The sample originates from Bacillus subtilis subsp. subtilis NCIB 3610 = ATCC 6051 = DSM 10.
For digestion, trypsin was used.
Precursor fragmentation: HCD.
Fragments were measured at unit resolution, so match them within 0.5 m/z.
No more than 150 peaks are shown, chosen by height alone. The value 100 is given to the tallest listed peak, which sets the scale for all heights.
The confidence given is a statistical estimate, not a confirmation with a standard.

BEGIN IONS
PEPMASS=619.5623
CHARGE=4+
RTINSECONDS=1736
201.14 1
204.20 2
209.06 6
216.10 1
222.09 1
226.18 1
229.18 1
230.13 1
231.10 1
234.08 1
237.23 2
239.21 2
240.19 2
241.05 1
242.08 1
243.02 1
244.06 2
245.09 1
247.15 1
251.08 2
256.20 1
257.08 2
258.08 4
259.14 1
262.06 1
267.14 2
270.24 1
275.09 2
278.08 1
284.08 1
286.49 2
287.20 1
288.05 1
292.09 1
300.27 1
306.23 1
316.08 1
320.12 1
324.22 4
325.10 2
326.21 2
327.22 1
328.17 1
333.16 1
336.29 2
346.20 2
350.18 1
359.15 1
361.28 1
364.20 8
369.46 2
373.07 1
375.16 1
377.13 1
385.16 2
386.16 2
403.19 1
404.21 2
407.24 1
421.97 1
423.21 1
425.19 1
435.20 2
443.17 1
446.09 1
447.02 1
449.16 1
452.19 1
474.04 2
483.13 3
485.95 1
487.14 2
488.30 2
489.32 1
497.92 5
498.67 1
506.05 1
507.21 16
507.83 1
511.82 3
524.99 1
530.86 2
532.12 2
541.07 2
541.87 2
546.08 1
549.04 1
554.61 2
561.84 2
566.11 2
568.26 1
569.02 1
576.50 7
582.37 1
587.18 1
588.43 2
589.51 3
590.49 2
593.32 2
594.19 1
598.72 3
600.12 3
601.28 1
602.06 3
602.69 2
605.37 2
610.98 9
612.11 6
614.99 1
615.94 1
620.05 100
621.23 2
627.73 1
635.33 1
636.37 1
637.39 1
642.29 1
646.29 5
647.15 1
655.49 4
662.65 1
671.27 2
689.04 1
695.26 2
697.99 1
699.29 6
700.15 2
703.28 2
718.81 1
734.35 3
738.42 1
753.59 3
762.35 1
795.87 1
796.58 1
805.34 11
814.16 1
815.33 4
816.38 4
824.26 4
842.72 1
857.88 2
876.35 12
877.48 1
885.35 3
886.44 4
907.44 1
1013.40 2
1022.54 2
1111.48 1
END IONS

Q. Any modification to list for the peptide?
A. No.

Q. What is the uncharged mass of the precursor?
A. (m/z − 1.00728) × 4 = 2474.220 Da.

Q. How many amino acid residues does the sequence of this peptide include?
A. 20 residues.

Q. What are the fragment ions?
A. y(2) at 275.09, y(3) at 403.19, y(4) at 566.11, y(5) at 695.26, y(6) at 824.26, y(13)^2+ at 795.87, b(2) at 216.10, b(4) at 487.14, b(5) at 600.12, b(6) at 699.29, b(7) at 885.35, b(8) at 1022.54, b(8)^2+ at 511.82, b(9)^2+ at 576.50, b(11)^2+ at 655.49, b(13)^2+ at 762.35, b(5) M+1 at 601.28, b(6) M+1 at 700.15

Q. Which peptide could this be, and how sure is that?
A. TNRDIVWHEASITKEEYQQK
Conf.: confident

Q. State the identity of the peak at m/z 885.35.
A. m/z 885.35 represents b(7), namely the first 7 residues (TNRDIVW), charge 1+.

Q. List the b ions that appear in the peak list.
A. b2, b4, b5, b6, b7, b8, b9, b11 and b13.